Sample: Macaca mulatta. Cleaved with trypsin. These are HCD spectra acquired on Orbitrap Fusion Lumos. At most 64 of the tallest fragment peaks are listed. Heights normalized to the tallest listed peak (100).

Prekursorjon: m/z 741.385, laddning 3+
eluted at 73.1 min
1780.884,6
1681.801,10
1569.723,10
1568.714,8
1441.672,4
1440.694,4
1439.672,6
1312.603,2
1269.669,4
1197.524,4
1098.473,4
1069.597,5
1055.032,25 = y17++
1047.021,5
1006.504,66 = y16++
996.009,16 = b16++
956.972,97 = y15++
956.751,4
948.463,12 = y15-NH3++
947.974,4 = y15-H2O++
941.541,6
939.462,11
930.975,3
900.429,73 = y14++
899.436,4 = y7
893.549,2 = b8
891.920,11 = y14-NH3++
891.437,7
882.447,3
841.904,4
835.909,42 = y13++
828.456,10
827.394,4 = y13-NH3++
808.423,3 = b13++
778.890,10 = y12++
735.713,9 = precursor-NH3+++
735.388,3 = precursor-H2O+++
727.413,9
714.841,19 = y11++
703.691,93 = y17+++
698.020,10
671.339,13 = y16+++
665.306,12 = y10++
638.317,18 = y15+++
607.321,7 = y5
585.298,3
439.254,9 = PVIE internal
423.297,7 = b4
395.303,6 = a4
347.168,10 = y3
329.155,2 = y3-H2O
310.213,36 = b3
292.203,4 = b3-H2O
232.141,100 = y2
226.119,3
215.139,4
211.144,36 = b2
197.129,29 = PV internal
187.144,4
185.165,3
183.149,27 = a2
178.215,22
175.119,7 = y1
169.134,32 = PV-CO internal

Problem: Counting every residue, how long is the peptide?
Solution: Residue count: 18.

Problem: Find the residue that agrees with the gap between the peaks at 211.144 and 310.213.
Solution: The peaks are 99.069 apart, matching valine (V) with residue mass 99.068.

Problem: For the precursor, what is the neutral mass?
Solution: Applying (m/z − 1.00728) × 3 yields 2221.133 Da.

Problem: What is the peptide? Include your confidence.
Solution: LPVIENKVC[Carbamidomethyl]NRYEFLN[Deamidated]GR 0.99